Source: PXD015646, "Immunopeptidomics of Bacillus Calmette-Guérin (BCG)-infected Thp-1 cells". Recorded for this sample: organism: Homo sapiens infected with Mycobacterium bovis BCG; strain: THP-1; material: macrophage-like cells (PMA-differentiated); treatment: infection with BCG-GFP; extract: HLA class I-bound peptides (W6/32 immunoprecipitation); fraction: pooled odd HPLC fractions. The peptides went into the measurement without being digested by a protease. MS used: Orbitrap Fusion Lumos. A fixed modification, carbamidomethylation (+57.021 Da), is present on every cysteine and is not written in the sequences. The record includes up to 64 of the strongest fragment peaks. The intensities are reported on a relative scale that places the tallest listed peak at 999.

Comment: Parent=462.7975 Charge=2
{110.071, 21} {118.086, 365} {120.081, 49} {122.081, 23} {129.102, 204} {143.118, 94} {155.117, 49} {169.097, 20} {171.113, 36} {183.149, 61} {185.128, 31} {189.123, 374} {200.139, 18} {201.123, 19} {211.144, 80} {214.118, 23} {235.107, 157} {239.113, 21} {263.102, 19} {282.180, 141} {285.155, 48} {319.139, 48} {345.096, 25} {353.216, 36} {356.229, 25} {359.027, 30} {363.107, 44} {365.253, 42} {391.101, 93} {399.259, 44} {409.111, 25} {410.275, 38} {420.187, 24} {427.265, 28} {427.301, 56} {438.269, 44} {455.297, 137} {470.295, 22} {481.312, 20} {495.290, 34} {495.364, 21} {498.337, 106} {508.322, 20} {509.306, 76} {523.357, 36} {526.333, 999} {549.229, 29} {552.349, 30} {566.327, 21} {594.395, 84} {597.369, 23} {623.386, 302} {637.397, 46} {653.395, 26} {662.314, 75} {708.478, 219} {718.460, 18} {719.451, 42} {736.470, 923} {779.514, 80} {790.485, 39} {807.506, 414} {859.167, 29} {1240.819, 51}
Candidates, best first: {"KLNVAPLAV": "99%"}
PTMs: none
Monoisotopic mass: 923.5804 Da
Mass error: +0.0 ppm
Matched intensity: 74%
Backbone bonds with an ion: 6 of 8
Precursor neutral mass: 923.580 Da
Assignments: 526.33 b5 | 736.47 b7 | 807.51 b8 | 189.12 y2 | 118.09 y1 | 623.39 b6 | 708.48 a7 | 282.18 internal APL | 455.30 b4 | 498.34 a5 | 779.51 a8 | 211.14 internal PL | 509.31 b5-NH3 | 183.15 internal PL-CO | 427.30 a4 | 285.16 internal NVA | 399.26 y4 | 438.27 b4-NH3 | 790.49 b8-NH3 | 353.22 internal APLA | 171.11 y2-H2O | 185.13 internal LA | 356.23 b3 | 214.12 internal NV | 470.30 y5 | 169.10 internal AP | 508.32 b5-H2O | 718.46 b7-H2O